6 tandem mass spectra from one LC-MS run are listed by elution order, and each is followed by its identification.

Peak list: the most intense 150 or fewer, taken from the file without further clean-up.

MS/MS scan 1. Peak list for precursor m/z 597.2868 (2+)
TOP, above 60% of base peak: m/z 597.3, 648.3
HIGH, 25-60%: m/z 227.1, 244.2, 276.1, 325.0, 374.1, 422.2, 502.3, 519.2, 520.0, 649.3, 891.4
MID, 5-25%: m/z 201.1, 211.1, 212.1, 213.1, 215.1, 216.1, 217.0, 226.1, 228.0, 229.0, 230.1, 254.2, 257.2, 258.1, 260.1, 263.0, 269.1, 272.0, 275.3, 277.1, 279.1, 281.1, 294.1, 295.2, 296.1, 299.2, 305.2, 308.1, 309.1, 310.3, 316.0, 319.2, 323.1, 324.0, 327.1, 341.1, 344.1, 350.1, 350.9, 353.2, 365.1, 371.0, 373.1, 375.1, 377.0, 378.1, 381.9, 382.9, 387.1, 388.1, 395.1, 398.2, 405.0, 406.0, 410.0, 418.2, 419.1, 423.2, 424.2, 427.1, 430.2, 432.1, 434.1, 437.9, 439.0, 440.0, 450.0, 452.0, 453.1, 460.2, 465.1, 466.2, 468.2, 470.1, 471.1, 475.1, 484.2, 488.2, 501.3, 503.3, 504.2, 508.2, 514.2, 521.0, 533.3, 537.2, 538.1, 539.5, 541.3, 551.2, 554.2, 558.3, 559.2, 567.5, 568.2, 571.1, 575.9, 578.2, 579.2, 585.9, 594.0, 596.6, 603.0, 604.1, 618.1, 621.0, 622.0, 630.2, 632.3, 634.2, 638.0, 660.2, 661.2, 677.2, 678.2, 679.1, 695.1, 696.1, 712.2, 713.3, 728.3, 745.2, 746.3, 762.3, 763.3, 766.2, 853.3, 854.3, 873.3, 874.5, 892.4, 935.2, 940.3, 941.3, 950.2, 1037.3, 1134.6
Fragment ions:
519.2,y10^2
853.3,y8
940.3,y9
1037.3,y10
226.1,a3
854.3,y8 iso1
254.2,b3
941.3,y9 iso1
766.2,y7
578.2,y5
305.2,y3
341.1,b4
465.1,y4
323.1,b4-18
579.2,y5 iso1
427.1,y8^2
Candidate peptides:
- GVPSSGMIC[+57.0215]SAK: 90%

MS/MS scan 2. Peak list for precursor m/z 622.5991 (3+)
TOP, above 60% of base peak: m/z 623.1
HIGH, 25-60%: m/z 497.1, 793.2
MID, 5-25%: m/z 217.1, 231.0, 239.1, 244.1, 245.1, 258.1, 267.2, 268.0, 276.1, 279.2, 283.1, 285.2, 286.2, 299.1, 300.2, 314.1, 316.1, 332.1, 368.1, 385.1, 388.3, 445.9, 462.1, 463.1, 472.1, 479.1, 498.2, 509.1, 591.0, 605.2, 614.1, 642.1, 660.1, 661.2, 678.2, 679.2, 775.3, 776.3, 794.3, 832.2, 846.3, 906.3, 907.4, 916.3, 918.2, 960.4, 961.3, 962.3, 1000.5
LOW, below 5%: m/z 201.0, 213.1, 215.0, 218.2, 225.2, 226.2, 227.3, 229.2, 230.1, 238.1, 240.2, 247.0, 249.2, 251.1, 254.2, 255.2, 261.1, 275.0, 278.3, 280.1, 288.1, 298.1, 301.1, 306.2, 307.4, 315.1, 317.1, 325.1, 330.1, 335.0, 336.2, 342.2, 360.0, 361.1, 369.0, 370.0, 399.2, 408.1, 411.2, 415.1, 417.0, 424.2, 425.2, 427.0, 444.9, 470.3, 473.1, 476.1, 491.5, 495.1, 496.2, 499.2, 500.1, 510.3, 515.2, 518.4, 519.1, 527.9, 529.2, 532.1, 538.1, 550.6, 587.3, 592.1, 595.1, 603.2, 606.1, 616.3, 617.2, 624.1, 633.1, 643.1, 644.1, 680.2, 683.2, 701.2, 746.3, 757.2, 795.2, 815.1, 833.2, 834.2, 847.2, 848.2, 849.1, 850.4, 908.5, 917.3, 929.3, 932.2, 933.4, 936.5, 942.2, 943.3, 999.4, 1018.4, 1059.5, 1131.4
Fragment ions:
793.2,y6
497.1,b4
960.4,b8
775.3,b6
267.2,b2
794.3,y6 iso1
678.2,y5
660.1,b5
906.3,y7
462.1,y3
498.2,b4 iso1
776.3,b6 iso1
961.3,b8 iso1
679.2,y5 iso1
368.1,b3
276.1,y2
661.2,b5 iso1
832.2,b7
463.1,y3 iso1
833.2,b7 iso1
Candidate peptides:
- HETEYDGQLDSEWEK: 99%

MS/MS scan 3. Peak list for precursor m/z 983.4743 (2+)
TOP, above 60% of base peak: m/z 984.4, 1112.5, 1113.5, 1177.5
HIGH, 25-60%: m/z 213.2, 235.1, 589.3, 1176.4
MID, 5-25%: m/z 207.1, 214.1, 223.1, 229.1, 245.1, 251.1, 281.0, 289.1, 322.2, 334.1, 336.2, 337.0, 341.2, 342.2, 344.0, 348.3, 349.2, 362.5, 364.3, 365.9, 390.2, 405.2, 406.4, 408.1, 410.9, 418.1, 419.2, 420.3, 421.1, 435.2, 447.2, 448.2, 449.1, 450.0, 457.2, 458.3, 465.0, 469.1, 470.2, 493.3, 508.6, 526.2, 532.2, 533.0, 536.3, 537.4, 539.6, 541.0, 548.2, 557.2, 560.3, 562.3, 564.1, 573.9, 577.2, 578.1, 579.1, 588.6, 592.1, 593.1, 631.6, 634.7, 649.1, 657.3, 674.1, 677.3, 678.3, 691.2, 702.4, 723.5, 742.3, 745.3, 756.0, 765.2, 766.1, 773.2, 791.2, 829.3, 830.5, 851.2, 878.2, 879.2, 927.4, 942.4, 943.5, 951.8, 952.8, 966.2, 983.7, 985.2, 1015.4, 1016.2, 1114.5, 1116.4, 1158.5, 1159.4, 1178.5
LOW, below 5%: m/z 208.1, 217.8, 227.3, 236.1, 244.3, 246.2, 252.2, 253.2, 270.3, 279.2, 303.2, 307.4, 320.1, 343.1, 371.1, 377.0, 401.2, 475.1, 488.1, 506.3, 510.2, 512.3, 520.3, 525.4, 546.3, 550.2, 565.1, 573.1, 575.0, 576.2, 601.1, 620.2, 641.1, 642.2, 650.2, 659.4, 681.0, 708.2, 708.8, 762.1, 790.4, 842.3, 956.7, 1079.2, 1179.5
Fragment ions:
1176.4,y10
213.2,b2
829.3,y7
677.3,b6
469.1,y3
457.2,b4
942.4,y8
742.3,y6
943.5,y8 iso1
342.2,b3
1158.5,y10-18
322.2,y2
470.2,y3 iso1
620.2,b5
790.4,b7
641.1,y5
Candidate peptides:
- IVEDYGIPHISTGDM[+15.9949]FR: 90%

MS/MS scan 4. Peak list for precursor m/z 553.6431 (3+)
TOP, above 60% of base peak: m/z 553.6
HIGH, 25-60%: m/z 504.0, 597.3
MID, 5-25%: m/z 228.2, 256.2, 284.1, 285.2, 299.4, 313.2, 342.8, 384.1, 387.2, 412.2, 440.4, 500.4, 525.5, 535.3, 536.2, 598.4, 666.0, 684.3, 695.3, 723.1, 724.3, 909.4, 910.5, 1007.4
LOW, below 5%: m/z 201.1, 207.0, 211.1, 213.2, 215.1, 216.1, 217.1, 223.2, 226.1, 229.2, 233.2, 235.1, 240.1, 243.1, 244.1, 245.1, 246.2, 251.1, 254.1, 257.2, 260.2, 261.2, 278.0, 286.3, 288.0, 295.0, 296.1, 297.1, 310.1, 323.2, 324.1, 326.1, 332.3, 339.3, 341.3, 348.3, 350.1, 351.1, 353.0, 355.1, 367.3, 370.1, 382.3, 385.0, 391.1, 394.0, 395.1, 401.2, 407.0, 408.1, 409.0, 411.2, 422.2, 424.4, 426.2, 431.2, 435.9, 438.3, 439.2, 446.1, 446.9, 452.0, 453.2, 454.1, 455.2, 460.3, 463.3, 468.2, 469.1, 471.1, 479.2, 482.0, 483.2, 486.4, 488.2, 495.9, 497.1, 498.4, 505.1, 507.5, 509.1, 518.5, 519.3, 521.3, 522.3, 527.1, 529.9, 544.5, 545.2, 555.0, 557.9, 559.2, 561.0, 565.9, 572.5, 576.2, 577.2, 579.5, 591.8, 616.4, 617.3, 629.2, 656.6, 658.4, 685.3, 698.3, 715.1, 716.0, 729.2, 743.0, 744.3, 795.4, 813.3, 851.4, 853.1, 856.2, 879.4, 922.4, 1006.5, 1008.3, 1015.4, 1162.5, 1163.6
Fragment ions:
597.3,y5
299.4,y5^2
285.2,b3
384.1,b4
387.2,y3
684.3,y6
500.4,y4
598.4,y5 iso1
342.8,y6^2
288.0,y2
1015.4,y9
813.3,y7
385.0,b4 iso1
685.3,y6 iso1
1162.5,y10
1163.6,y10 iso1
Candidate peptides:
- GVQVIFSDESPIVIR: 99%

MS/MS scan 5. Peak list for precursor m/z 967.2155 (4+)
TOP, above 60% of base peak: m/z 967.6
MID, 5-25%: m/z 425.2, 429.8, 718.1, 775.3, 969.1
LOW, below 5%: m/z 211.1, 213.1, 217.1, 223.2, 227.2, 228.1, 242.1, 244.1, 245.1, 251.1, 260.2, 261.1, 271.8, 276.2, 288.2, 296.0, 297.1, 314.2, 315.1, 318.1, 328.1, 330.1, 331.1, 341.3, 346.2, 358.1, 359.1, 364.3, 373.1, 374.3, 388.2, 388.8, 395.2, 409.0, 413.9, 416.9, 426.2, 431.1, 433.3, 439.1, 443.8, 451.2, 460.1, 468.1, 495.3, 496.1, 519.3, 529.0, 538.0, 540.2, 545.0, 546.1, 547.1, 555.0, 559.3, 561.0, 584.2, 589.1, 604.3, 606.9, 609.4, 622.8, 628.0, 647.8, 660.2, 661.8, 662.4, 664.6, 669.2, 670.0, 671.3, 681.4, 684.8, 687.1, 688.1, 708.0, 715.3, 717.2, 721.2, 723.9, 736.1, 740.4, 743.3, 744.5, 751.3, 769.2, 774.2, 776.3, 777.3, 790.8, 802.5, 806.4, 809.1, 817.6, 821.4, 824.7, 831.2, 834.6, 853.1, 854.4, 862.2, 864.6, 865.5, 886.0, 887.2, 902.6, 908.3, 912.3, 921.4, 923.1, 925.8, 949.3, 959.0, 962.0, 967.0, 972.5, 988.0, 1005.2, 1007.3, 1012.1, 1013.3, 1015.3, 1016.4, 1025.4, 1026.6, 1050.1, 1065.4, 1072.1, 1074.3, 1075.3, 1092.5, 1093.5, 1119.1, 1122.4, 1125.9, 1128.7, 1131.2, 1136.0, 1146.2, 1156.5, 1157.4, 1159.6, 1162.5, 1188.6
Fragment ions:
425.2,y3
775.3,b7
251.1,b2
1092.5,b10
1156.5,y9
1072.1,y18^2
364.3,b3
776.3,b7 iso1
912.3,y7
669.2,y5
1025.4,y8
451.2,b4
288.2,y2
540.2,y4
1015.3,y17^2
223.2,a2
1128.7,y19^2
Candidate peptides:
- HLISPNLTESPFGGC[+57.0215]LLSENEEVSVMLNEEDHIR: 99%

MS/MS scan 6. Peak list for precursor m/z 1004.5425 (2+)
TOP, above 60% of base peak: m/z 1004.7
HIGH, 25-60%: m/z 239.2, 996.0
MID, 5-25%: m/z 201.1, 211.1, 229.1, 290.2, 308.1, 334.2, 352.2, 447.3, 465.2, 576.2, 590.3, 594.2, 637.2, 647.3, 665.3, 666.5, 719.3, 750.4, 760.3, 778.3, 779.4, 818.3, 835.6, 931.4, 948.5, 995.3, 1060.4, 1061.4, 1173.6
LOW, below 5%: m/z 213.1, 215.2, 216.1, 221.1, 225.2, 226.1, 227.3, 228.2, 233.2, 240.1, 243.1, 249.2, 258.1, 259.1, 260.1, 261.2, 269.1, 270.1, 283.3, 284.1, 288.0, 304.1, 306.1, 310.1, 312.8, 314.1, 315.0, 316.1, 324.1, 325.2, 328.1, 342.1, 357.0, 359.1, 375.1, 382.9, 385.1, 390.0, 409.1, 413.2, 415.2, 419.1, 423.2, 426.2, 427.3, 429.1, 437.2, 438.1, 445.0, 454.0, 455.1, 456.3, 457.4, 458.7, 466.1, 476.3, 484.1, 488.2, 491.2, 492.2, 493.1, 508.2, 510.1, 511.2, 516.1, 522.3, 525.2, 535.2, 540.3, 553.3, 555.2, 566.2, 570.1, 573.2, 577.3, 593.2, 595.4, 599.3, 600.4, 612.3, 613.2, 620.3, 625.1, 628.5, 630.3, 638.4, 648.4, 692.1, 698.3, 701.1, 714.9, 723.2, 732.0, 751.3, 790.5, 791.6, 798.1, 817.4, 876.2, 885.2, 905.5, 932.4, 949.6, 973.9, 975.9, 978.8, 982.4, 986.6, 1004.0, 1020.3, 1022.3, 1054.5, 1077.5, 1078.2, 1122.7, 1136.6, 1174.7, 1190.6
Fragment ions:
239.2,b2
1060.4,y9
665.3,b6
778.3,b7
1173.6,y10
594.2,b5
995.3,prec-18^2
352.2,b3
835.6,b8
465.2,b4
590.3,y5
818.3,y7
760.3,b7-18
931.4,y8
576.2,b5-18
211.1,a2
750.4,a7
719.3,y6
447.3,b4-18
637.2,a6
647.3,b6-18
1061.4,y9 iso1
948.5,b9
334.2,b3-18
666.5,b6 iso1
779.4,b7 iso1
932.4,y8 iso1
221.1,b2-18
437.2,a4
566.2,a5
595.4,b5 iso1
1174.7,y10 iso1
304.1,y2
1190.6,b11
476.3,y4
648.4,b6-18 iso1
1077.5,b10
466.1,b4 iso1
375.1,y3
577.3,b5-18 iso1
324.1,a3
Candidate peptides:
- HTLLEALGIEIVENTAER: 99%

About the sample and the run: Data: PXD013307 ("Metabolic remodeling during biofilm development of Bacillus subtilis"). Sample species: Bacillus subtilis subsp. subtilis NCIB 3610 = ATCC 6051 = DSM 10. The sample: strain: NCIB 3610; material: pellicle biofilm cells; time: 32 h. The protease used was trypsin. The method of fragmentation was HCD. Low-resolution MS/MS; allow 0.5 m/z on fragment masses.